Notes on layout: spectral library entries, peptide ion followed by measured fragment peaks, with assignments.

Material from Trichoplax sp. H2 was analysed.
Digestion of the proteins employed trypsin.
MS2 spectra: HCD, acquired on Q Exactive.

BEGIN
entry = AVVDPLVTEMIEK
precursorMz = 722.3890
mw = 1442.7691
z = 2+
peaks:
101.071; I=22
110.071; I=4
120.081; I=21
123.623; I=4
127.050; I=22
129.102; I=20 [y1-H2O]
130.065; I=9
130.086; I=9 [y1-NH3]
133.043; I=16
136.076; I=13
143.118; I=69 [a2]
147.113; I=20 [y1]
159.092; I=16
159.113; I=8
171.113; I=68 [b2]
173.128; I=4
175.119; I=8
177.102; I=13
183.149; I=88
185.128; I=9
187.107; I=5
190.064; I=10
205.096; I=5
211.144; I=47
215.102; I=4
218.059; I=100
225.159; I=9
237.123; I=12
270.181; I=10 [b3]
303.149; I=18
310.211; I=4 [int PLV]
331.143; I=99
358.211; I=9
382.209; I=8
385.207; I=4 [b4]
404.248; I=4
530.293; I=25 [y9++]
538.733; I=5
548.303; I=10
556.802; I=8
619.336; I=10
647.819; I=18
702.377; I=4
714.380; I=4
718.368; I=5
720.391; I=17
750.374; I=16 [y6]
831.432; I=5 [y7-H2O]
849.429; I=17 [y7]
902.462; I=24
903.440; I=9
921.446; I=11
962.507; I=4 [y8]
963.479; I=14
1015.538; I=8
1059.569; I=38 [y9]
1076.506; I=4
1088.495; I=8
1110.648; I=13
1112.595; I=70
1174.598; I=16 [y10]
1175.584; I=5
1273.651; I=10 [y11]
1294.628; I=23
END
Assignment confidence: almost certain

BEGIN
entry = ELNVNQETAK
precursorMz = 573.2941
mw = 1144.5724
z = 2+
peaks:
84.045; I=29 [immonium E-H2O]
84.081; I=26 [immonium K-NH3]
86.097; I=100 [immonium L/I]
87.056; I=28 [immonium N]
88.040; I=7
96.754; I=7
96.760; I=5
101.071; I=10 [immonium Q]
102.055; I=16 [a1]
110.071; I=6
119.082; I=6
129.066; I=14
129.102; I=32 [y1-H2O]
130.086; I=19 [y1-NH3]
131.118; I=18
136.076; I=21
147.112; I=30 [y1]
169.098; I=4
175.119; I=31
185.128; I=3
186.123; I=19 [int NV-CO]
195.113; I=3
197.128; I=53
212.103; I=6
214.118; I=5 [int NV]
215.139; I=82 [a2]
215.157; I=4
218.149; I=9 [y2]
225.100; I=10
225.123; I=34 [b2-H2O]
228.134; I=3 [int LN]
229.128; I=3
230.115; I=10
240.098; I=5
242.149; I=24
243.110; I=4 [int NQ]
243.134; I=10 [b2]
260.197; I=3
275.172; I=4
294.146; I=3
319.197; I=13 [y3]
339.165; I=61 [b3-H2O]
342.212; I=5
357.176; I=4 [b3]
368.157; I=4
393.212; I=4
410.241; I=16
430.224; I=4 [y4-H2O]
438.233; I=4 [b4-H2O]
448.242; I=11 [y4]
489.267; I=11
529.347; I=4
556.343; I=4
564.783; I=3 [precursor-NH3++]
576.302; I=6 [y5]
673.318; I=14 [y6-NH3]
690.341; I=62 [y6]
762.380; I=5
789.407; I=16 [y7]
799.388; I=3
902.434; I=4
903.449; I=34 [y8]
917.497; I=3
1049.645; I=3
END
Assignment confidence: almost certain

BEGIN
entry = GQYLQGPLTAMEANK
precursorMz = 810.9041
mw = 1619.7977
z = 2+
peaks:
116.698; I=5
126.256; I=6
129.065; I=8
129.102; I=22 [y1-H2O]
130.086; I=7 [y1-NH3]
136.075; I=45 [immonium Y]
147.113; I=8 [y1]
155.082; I=8 [int GP]
169.060; I=34 [b2-NH3]
169.097; I=11
171.112; I=6
175.119; I=10
185.127; I=7
186.087; I=100 [b2]
187.143; I=9 [int LT-CO]
197.128; I=29 [int LT-H2O]
202.082; I=6
215.139; I=42 [int LT]
225.123; I=10
226.119; I=5
242.149; I=6 [int LQ]
243.133; I=13
243.584; I=5
249.159; I=29 [int YL-CO]
259.072; I=7
261.126; I=6
261.155; I=9 [y2]
268.165; I=7 [int GPL]
274.121; I=5
277.083; I=8
277.155; I=22 [int YL]
304.125; I=6
304.160; I=9
339.203; I=9
348.122; I=10
349.150; I=89 [b3]
354.167; I=9
372.175; I=32
454.867; I=6
461.204; I=7
462.234; I=22 [b4]
480.250; I=5
487.209; I=6
545.309; I=23
587.325; I=6
592.274; I=12 [y5]
663.315; I=7 [y6]
729.388; I=8
734.384; I=8
764.361; I=12 [y7]
932.494; I=65
974.500; I=32 [y9]
1031.514; I=68 [y10]
1036.454; I=9
1046.531; I=11
1055.534; I=6
1135.531; I=8
1142.552; I=30 [b11-H2O]
1159.594; I=30
1272.653; I=29 [y12]
END
Assignment confidence: almost certain

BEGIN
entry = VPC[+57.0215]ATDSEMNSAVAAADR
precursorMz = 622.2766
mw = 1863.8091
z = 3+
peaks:
129.103; I=13
130.086; I=7
136.076; I=16
143.118; I=8 [int AV-CO]
147.112; I=9
157.097; I=3
169.133; I=2 [a2]
171.112; I=7 [int AV]
173.128; I=5
175.119; I=37 [y1]
184.072; I=8 [int NS-H2O]
185.092; I=3
197.128; I=6 [b2]
201.123; I=3
202.082; I=8 [int NS]
215.139; I=12
217.081; I=7 [int TD]
221.128; I=24
242.149; I=3 [int AVA]
243.132; I=10
246.089; I=10 [int MN]
249.123; I=12
251.102; I=3
258.090; I=5 [int PC[+57.0215]]
273.118; I=6 [y2-NH3]
290.146; I=3 [y2]
310.176; I=3
315.111; I=7
329.129; I=6 [int PC[+57.0215]A]
357.159; I=3 [b3]
361.182; I=15 [y3]
428.200; I=3 [b4]
430.177; I=3 [int PC[+57.0215]AT]
432.220; I=37 [y4]
503.257; I=100 [y5]
527.283; I=6
538.193; I=3
545.204; I=13 [int PC[+57.0215]ATD]
578.724; I=3
587.728; I=22
596.732; I=11
602.325; I=59 [y6]
644.272; I=9 [b6]
656.326; I=6
673.363; I=23 [y7]
674.374; I=4
696.332; I=3
701.310; I=10
731.302; I=5 [b7]
760.392; I=17 [y8]
761.277; I=3
788.322; I=6
795.401; I=2
837.395; I=3
842.330; I=13 [b8-H2O]
860.343; I=32 [b8]
864.376; I=8
874.439; I=9 [y9]
896.446; I=10
901.391; I=6
979.405; I=8
991.383; I=14 [b9]
995.518; I=7
1174.455; I=6 [b11-H2O]
END
Assignment confidence: almost certain